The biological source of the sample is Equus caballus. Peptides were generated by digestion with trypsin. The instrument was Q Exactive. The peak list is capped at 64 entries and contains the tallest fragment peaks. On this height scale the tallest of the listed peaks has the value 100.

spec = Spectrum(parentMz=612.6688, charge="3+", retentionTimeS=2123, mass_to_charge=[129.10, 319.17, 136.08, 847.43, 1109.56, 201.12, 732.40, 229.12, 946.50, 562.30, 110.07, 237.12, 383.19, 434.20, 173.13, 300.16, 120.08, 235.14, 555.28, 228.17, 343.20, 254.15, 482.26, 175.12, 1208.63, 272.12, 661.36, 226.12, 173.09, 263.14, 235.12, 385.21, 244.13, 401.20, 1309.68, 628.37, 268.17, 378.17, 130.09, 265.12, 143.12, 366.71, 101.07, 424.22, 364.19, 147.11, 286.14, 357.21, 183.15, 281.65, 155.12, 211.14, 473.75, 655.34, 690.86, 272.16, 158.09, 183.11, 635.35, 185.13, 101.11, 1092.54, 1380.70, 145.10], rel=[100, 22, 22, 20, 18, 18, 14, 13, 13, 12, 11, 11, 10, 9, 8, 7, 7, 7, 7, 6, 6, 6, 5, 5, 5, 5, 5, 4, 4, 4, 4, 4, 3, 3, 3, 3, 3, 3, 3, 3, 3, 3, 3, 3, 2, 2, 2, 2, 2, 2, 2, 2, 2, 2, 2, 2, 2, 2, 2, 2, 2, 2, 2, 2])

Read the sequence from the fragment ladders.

The neutral mass calculated from the precursor m/z 612.6688 and charge 3+ is 1834.985 Da.

Reading from the C-terminal end, the y series starts at water plus a proton (19.018):
y1 175.12: +156.10 = R
y3 319.17: +144.05 = maybe G + S; order not shown
y4 434.20: +115.03 = D
y5 562.30: +128.10 = K
y6 661.36: +99.06 = V
y7 732.40: +71.04 = A
y8 847.43: +115.03 = D
y9 946.50: +99.07 = V
y10 1109.56: +163.06 = Y
y11 1208.63: +99.07 = V
y12 1309.68: +101.05 = T
y13 1380.70: +71.02 = A
Remaining mass between the last y ion and MH+: 455.29 = a gap (residues unknown)

Here is the b series, read from the N-terminus and starting from a proton (1.007):
b2 228.17: +227.16 = maybe K + V; order not shown
b3 343.20: +115.03 = D
b 628.37: +285.17 = a gap (residues unknown)

Between the cleavages of b 343.20 and y 1380.70, by the precursor mass: 113.10 = L/I

Putting the steps together: (227.16 Da)DLATVYVDAVKD(144.05 Da)R. This is not a full sequence. Any L could be I.

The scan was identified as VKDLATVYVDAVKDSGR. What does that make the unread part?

VK weighs 227.163, for the gap of 227.16.
SG weighs 144.053, for the gap of 144.05.
Its calculated mass is 1834.979 Da, and the precursor gives 1834.985.

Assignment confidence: 99%
What each peak is: 101.11 is K immonium, 136.08 is Y immonium, 145.10 is int. AT-CO, 158.09 is y1-NH3+, 173.09 is int. AT, 173.13 is int. TV-CO, 175.12 is y1+, 183.11 is int. TV-H2O, 185.13 is int. LA, 201.12 is int. TV, 211.14 is b2-NH3+, 228.17 is b2+, 229.12 is int. DL, 235.14 is int. VY-CO, 244.13 is int. KD, 254.15 is int. ATV-H2O, 263.14 is int. VY, 272.16 is int. ATV, 281.65 is y5++, 286.14 is int. VDA, 300.16 is int. DLA, 319.17 is y3+, 343.20 is b3+, 357.21 is int. KDL, 364.19 is int. TVY, 366.71 is y7++, 378.17 is int. YVD, 385.21 is int. VDAV, 401.20 is int. DLAT, 424.22 is y8++, 434.20 is y4+, 473.75 is y9++, 555.28 is y10++, 562.30 is y5+, 628.37 is b6+, 655.34 is y12++, 661.36 is y6+, 690.86 is y13++, 732.40 is y7+, 847.43 is y8+, 946.50 is y9+, 1092.54 is y10-NH3+, 1109.56 is y10+, 1208.63 is y11+, 1309.68 is y12+, 1380.70 is y13+